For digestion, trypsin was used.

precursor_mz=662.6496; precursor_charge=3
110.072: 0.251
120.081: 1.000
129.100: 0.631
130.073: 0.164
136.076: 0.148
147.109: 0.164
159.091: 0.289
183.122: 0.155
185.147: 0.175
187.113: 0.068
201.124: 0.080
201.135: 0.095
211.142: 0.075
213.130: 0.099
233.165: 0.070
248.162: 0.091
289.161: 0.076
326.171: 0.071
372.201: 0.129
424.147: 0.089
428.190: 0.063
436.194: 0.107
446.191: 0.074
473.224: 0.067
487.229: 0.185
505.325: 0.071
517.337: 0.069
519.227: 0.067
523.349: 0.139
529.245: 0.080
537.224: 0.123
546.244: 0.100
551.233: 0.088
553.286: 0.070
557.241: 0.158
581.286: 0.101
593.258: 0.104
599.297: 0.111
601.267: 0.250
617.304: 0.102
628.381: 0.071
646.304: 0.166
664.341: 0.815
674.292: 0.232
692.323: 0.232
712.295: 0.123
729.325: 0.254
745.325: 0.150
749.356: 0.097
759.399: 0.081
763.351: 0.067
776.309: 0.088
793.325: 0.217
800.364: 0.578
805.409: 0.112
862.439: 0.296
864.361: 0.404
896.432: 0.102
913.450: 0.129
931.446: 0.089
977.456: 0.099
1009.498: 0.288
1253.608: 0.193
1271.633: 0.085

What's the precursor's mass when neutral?
1984.927 Da, found by subtracting 1.00728 from the m/z and multiplying the difference by 3.

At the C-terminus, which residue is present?
R, arginine.

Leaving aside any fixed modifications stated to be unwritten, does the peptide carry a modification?
Yes. To report: oxidation on M15.

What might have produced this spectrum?
SDKDFVIGFIAQNDM(+15.99)GGR [0.99]

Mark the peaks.
Imm-F	120.08
y8-64	800.36
y8	864.36
b8	862.44
b9	1009.50
y7-64	729.33
y6-64	601.27
b6	692.32
y7	793.33
y5-64	487.23
y4-64	372.20
y9-64	913.45
b7	805.41
y4	436.19
b5	593.26
y9	977.46
y7-17	776.31
y5	551.23
y3	289.16
b4	446.19
b10-17^2	553.29

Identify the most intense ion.
Ion Imm-F is the peak at m/z 120.081: the immonium ion of phenylalanine.